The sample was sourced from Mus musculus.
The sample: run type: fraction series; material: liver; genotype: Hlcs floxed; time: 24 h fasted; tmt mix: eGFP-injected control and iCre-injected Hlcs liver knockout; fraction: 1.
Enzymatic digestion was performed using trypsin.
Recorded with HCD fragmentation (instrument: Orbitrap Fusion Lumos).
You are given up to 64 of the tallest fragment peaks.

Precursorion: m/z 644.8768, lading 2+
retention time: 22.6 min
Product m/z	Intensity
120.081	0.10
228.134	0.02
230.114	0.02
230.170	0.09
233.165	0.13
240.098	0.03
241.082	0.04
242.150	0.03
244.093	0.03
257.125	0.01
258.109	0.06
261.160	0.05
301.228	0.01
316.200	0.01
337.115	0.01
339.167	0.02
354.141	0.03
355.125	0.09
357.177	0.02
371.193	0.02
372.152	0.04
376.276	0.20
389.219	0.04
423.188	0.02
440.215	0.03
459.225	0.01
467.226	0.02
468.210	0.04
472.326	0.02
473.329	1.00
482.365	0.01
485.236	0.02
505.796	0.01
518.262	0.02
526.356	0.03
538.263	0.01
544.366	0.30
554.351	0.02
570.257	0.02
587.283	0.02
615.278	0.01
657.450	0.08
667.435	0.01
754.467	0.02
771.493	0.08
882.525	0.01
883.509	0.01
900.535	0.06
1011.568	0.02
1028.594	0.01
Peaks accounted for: 120.081 is imm F, 228.134 is internal NL, 230.114 is internal QE-CO, 230.170 is cleaved tag, 233.165 is a2, 240.098 is internal QE-H2O, 242.150 is internal LQ, 244.093 is internal EN, 258.109 is internal QE, 261.160 is b2, 339.167 is internal ENL-H2O, 354.141 is internal QEN-H2O, 357.177 is internal ENL, 371.193 is internal LQE, 372.152 is internal QEN, 376.276 is y1, 389.219 is b3, 473.329 is y2, 485.236 is internal LQEN, 505.796 is y7-H2O++, 518.262 is b4, 526.356 is y3-H2O, 544.366 is y3, 615.278 is b5-NH3, 657.450 is y4, 754.467 is y5-NH3, 771.493 is y5, 882.525 is y6-H2O, 883.509 is y6-NH3, 900.535 is y6, 1011.568 is y7-NH3, 1028.594 is y7
Likeliest peptide: FLQENLAPK[+229.1629]
ID confidence: 99%
Elemental formula: C57[13C]4H98N13[15N]O16
Calculated monoisotopic mass: 1287.7390 Da
Explained intensity: 87%
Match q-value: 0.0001
Observed mass: 1287.739 Da